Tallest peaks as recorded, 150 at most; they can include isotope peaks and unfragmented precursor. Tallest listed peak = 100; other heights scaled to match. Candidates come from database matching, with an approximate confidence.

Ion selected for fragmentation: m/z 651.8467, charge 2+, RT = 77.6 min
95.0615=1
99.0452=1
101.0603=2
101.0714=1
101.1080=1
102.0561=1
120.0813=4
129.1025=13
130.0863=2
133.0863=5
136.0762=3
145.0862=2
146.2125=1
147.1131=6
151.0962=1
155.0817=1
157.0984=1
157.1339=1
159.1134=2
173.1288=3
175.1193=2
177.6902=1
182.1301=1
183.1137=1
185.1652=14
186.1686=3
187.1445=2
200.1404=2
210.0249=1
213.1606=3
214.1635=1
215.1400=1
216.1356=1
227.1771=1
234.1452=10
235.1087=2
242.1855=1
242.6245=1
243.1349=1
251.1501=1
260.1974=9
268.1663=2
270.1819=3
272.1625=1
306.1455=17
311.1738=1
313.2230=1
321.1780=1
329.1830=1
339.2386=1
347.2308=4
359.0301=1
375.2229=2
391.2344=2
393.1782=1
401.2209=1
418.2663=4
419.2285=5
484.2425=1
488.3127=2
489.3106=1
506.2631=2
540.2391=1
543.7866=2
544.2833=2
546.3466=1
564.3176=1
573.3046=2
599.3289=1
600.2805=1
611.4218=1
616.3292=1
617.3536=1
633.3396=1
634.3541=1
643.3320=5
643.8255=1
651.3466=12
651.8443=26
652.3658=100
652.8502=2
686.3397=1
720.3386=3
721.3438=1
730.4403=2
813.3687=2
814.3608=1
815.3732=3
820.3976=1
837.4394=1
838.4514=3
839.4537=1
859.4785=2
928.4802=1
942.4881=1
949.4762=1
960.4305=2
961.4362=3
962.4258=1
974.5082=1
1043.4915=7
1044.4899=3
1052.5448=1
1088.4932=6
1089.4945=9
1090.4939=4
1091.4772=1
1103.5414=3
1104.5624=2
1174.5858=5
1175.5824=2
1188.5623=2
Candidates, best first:
* KAEDEIEIDLK	0.99
Modified residues: none; Chemical formula: C56H95N13O22; Monoisotopic mass: 1301.6715 Da; Intensity explained: 26%; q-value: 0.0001; Observed mass: 1301.679 Da; Order not fixed by the main ion series: none
Fragment matches: 651.8443: parent++ | 129.1025: y1-H2O | 260.1974: y2 | 1043.4915: b9 | 147.1131: y1 | 1174.5858: y10 | 643.3320: parent-NH3++ | 815.3732: b7 | 1103.5414: y9 | 1044.4899: b9 isotope | 130.0863: y1-NH3 | 488.3127: y4 | 1175.5824: y10 isotope | 859.4785: y7 | 730.4403: y6 | 375.2229: y3 | 200.1404: b2 | 617.3536: y5 | 928.4802: b8 | 329.1830: b3 | 974.5082: y8 | 183.1137: b2-NH3 | 686.3397: b6 | 242.1855: y2-H2O | 101.1080: a1 | 102.0561: imm(E) | 182.1301: b2-H2O | 311.1738: b3-H2O

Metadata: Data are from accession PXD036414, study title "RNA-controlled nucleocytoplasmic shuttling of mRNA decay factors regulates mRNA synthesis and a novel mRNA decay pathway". Species of origin: Saccharomyces cerevisiae. Recorded for this sample: treatment: anti-FLAG pull-down (bait Xrn1-FLAG); extract: SDS-PAGE in-gel tryptic digest. Enzyme: trypsin. MS2 spectra: HCD, acquired on Q Exactive.